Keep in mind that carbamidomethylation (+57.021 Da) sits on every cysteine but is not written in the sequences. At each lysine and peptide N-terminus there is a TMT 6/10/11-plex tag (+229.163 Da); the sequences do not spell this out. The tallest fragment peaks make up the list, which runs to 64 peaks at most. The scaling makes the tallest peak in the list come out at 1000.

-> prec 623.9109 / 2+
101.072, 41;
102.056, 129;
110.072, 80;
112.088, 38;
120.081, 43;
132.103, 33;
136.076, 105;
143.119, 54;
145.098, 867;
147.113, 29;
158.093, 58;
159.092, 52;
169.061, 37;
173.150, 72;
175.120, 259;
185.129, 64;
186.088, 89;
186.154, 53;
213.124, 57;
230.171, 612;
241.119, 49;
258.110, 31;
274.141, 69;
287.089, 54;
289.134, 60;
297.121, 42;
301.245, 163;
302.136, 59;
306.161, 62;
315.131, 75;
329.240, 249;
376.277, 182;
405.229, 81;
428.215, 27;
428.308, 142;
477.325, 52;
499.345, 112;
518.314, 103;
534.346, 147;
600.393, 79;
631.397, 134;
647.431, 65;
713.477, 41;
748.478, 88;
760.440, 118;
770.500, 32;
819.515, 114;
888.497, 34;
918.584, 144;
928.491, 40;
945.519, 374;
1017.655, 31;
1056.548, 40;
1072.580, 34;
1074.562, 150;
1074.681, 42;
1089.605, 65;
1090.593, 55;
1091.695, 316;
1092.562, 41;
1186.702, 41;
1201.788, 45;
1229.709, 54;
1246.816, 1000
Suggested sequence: VVATLGTK
Conf.: 0.99
Modified residues: only the fixed ones | Formula: C51[13C]8H105N11[15N]2O15 | Calculated mass: 1245.8062 Da | Explained intensity: 42% | Organism: Cupriavidus necator | Measured neutral mass: 1245.807 Da | Specificity: one end was not made by the enzyme
Interpreted peaks: {"y1": 376.28, "y2": 477.33, "y3": 534.35, "y4": 647.43, "y5": 748.48, "y6": 819.52, "y7": 918.58, "b1": 329.24, "b2": 428.31, "b3": 499.35, "b4": 600.39, "b5": 713.48, "b6": 770.50, "a1": 301.25, "p": 1246.82, "cleaved tag": 230.17}

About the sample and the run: The specimen is from Cupriavidus necator H16. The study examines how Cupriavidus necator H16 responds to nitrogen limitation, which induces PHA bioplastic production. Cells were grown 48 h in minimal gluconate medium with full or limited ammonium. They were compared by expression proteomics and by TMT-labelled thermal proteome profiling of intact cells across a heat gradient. Experimental condition: strain: H16; material: cells. Enzyme: trypsin. The measurements were made on Q Exactive. Multiply charged fragments may be listed at their singly charged m/z, since the data were charge-deconvoluted.